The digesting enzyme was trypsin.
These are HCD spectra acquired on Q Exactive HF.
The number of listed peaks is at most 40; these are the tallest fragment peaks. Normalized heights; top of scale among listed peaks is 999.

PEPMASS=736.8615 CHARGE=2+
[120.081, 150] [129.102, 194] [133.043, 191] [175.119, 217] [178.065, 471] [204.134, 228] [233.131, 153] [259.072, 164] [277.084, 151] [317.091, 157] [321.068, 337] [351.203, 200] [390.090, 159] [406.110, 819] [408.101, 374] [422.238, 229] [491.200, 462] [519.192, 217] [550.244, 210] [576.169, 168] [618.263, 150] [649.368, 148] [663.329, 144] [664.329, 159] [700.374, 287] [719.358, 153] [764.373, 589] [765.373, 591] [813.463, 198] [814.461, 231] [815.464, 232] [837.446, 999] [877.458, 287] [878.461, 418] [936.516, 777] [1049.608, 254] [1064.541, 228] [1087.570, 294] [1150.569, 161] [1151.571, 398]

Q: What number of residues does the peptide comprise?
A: Residue count: 14.

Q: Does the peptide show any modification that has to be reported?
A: The answer is yes: oxidation on M2 and oxidation on M3.

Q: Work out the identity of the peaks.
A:
| m/z | ion |
|---|---|
| 120.081 | immonium F |
| 129.102 | y1-H2O |
| 204.134 | y2 |
| 259.072 | b2-H2O |
| 277.084 | b2 |
| 351.203 | y3 |
| 406.110 | b3-H2O |
| 422.238 | y4 |
| 519.192 | b4-H2O |
| 618.263 | b5-H2O |
| 649.368 | y7 |
| 663.329 | y13-H2O^2 |
| 837.446 | y9 |
| 936.516 | y10 |
| 1049.608 | y11 |

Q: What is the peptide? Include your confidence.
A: EM[Oxidation]M[Oxidation]IVTSGAVAFGK
Probability correct: 0.99
Probably co-isolated: C[Carbamidomethyl]C[Carbamidomethyl]SWITINM[Oxidation]NR (2+, m/z 735.82): y1 175.119, b2 321.068, b3 408.101, y4 550.244, y6 764.373, y7 877.458, y9 1150.569